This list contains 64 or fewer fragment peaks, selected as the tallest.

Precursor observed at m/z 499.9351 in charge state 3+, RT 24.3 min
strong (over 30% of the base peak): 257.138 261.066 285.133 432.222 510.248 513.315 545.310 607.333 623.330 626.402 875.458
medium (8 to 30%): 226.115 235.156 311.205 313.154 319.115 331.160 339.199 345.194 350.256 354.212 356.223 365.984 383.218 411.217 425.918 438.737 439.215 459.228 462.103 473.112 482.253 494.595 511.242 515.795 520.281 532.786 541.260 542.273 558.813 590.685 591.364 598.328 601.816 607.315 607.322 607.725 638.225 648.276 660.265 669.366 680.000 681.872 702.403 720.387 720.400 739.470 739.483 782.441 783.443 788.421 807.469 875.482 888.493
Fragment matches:
* 432.222 = y3+
* 545.310 = y4+
* 788.421 = y6+
* 875.458 = y7+
* 558.813 = y10++
* 607.333 = y11++
* 285.133 = b2+
* 439.215 = b4+
* 510.248 = b5+
* 623.330 = b6+
* 598.328 = y11-H2O++
* 257.138 = a2+
* 411.217 = a4+
* 482.253 = a5+
* 313.154 = SDK-H2O internal
* 331.160 = SDK internal
* 520.281 = DKIY internal
* 541.260 = PGAISD internal
Best hit: HFPGAISDKIYIH
Confidence in the match: 99%
Chemical formula: C71H104N18O18; Calculated monoisotopic mass: 1496.7776 Da; Mass error: +3.9 ppm; Explained intensity: 45%; Bond coverage: 8 of 12; Source protein: D-beta-hydroxybutyrate dehydrogenase, mitochondrial (Bdh1, Q80XN0); Location: 331-343; Residues whose order the peaks leave open: H1-F2, D8-K9, Y11-H13

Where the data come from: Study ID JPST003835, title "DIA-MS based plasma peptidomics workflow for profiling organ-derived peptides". The sample analysed here came from Mus musculus. The sample: material: hippocampus; extract: endogenous peptide extract. No protease was used to prepare these peptides. Which instrument? timsTOF HT.